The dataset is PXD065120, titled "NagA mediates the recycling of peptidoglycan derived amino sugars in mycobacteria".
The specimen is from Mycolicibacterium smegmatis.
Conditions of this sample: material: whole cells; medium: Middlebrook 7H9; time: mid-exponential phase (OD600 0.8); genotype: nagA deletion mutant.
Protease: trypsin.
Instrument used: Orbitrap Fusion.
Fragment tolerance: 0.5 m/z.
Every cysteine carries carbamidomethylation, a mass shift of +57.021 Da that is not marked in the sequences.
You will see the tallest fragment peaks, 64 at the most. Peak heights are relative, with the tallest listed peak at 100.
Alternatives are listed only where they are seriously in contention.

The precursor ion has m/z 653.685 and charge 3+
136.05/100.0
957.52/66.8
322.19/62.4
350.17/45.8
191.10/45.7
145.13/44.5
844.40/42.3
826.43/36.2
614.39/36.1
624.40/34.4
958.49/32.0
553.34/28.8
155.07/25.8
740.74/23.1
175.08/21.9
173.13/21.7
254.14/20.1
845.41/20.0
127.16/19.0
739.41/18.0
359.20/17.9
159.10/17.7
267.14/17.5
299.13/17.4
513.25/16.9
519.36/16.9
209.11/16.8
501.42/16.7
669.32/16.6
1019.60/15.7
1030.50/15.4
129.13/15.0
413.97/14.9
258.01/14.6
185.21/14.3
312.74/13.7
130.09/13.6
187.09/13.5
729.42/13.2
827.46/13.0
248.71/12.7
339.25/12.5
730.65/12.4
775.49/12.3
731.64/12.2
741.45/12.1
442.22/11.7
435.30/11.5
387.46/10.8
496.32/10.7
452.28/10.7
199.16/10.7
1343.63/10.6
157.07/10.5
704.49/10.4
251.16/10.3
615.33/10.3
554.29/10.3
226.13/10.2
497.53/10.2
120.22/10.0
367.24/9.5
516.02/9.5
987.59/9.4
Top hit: TAYYDAAALMLAGKPFKK [probable]
Chemical formula: C92H143N21O24S | Calculated mass: 1958.0336 Da | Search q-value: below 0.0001 | Source protein: Acyl-CoA dehydrogenase FadE19 (MSMEI_4598, I7GDZ5) | Measured neutral mass: 1958.033 Da | Residues the ladder does not order: T1-A2, Y3-D5, A6-L9, M10-L11, G13-K14, P15-K18
What each peak is:
136.05/100.0 imm. Y
957.52/66.8 none
322.19/62.4 none
350.17/45.8 none
191.10/45.7 none
145.13/44.5 a2
844.40/42.3 none
826.43/36.2 none
614.39/36.1 b5
624.40/34.4 none
958.49/32.0 none
553.34/28.8 none
155.07/25.8 b2-H2O
740.74/23.1 none
175.08/21.9 none
173.13/21.7 b2
254.14/20.1 none
845.41/20.0 none
127.16/19.0 none
739.41/18.0 none
359.20/17.9 none
159.10/17.7 none
267.14/17.5 none
299.13/17.4 none
513.25/16.9 none
519.36/16.9 y4
209.11/16.8 none
501.42/16.7 y4-H2O or y9-H2O²⁺
669.32/16.6 none
1019.60/15.7 y9
1030.50/15.4 none
129.13/15.0 y1-H2O
413.97/14.9 none
258.01/14.6 none
185.21/14.3 none
312.74/13.7 none
130.09/13.6 none
187.09/13.5 none
729.42/13.2 none
827.46/13.0 none
248.71/12.7 none
339.25/12.5 none
730.65/12.4 none
775.49/12.3 y7
731.64/12.2 none
741.45/12.1 none
442.22/11.7 none
435.30/11.5 none
387.46/10.8 none
496.32/10.7 none
452.28/10.7 none
199.16/10.7 none
1343.63/10.6 none
157.07/10.5 none
704.49/10.4 y6
251.16/10.3 none
615.33/10.3 b5 isotope
554.29/10.3 none
226.13/10.2 none
497.53/10.2 none
120.22/10.0 imm. F
367.24/9.5 none
516.02/9.5 none
987.59/9.4 none